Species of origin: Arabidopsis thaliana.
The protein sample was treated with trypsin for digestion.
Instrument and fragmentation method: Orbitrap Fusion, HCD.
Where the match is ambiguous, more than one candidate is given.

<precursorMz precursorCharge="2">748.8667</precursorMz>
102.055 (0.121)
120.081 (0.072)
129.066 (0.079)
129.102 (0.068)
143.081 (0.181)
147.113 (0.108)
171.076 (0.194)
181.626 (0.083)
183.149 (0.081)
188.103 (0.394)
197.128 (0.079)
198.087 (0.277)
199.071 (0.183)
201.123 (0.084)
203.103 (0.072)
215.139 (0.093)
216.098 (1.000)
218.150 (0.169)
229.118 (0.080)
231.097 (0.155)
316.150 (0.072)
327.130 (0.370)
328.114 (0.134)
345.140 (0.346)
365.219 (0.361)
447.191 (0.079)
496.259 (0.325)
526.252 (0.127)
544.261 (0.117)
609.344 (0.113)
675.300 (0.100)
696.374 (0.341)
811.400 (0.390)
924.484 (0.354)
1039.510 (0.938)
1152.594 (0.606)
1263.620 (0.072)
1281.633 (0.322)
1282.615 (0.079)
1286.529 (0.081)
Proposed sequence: NTEIDLDSLMFAK (prob. 99%)
Modifications: none | Molecular formula: C65H105N15O23S | Mass error: -2.7 ppm | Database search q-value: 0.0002 | Neutral mass: 1495.719 Da | Residues the ladder does not order: N1-T2
Fragment ions:
- b2+, 216.10
- y9+, 1039.51
- y10+, 1152.59
- a2+, 188.10
- y7+, 811.40
- b3-H2O+, 327.13
- y3+, 365.22
- y8+, 924.48
- b3+, 345.14
- y6+, 696.37
- y4+, 496.26
- y11+, 1281.63
- b2-H2O+, 198.09
- b2-NH3+, 199.07
- y2+, 218.15
- internal-TE, 231.10
- b3-NH3+, 328.11
- immonium E, 102.06
- y5+, 609.34
- y1+, 147.11
- y2-NH3+, 201.12
- internal-ID, 229.12
- internal-DSLM, 447.19
- internal-LDS, 316.15
- immonium F, 120.08
- internal-TE-CO, 203.10
- y11-H2O+, 1263.62
- y1-H2O+, 129.10